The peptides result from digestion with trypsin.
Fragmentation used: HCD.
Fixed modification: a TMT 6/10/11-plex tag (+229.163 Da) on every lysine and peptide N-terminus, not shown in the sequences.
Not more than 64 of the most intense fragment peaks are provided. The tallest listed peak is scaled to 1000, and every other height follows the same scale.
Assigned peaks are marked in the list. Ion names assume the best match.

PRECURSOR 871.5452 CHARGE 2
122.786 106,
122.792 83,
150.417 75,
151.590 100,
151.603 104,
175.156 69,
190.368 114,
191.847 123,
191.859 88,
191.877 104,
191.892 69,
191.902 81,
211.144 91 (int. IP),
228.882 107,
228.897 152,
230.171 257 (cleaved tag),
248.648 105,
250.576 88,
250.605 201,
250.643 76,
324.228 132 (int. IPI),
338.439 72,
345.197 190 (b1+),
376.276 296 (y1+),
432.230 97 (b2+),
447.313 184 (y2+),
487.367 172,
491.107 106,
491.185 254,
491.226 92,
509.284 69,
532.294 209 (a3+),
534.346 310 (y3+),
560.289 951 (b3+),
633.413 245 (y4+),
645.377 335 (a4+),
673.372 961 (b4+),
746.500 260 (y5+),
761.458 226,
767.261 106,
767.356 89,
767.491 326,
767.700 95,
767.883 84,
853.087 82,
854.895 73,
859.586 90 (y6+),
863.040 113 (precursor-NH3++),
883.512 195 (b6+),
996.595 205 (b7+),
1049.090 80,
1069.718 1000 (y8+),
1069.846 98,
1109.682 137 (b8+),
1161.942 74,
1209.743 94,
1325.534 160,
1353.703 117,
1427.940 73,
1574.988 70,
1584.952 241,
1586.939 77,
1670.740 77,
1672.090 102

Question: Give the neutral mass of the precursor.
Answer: Using (m/z − 1.00728) × 2, the mass is 1741.076 Da.

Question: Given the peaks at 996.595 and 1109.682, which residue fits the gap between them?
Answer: Gap 113.087: leucine or isoleucine (L/I), residue mass 113.084.

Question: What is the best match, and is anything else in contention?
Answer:
* DSQIPIIIVSAK [99%]

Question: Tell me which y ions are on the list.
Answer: y1, y2, y3, y4, y5, y6 and y8.

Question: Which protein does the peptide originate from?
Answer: DNA-binding response regulator (BWR10_01225, A0A2A5L5B0), residues 70 to 81.

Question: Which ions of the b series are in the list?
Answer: b1, b2, b3, b4, b6, b7 and b8.